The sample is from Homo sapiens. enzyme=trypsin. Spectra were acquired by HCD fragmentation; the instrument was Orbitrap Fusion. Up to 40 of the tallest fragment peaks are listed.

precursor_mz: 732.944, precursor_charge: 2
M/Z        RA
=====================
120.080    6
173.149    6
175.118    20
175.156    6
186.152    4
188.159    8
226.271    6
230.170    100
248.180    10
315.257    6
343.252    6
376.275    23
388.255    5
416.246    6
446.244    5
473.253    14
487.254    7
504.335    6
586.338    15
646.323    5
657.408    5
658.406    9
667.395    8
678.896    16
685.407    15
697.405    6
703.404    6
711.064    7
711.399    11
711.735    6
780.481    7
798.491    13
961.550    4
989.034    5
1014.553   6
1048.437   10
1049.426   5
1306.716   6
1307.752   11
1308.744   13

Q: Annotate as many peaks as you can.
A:
230.17 → tag ion
376.28 → y_1
473.25 → b_3
504.34 → y_2
586.34 → b_4
657.41 → a_5
667.40 → y_3
685.41 → b_5
780.48 → y_4
798.49 → b_6
961.55 → b_7

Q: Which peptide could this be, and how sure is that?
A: [TMT6plex]-GGEIVLYQK[TMT6plex] - 0.99

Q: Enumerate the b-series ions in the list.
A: b3, b4, b5, b6 and b7.

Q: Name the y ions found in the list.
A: y1, y2, y3 and y4.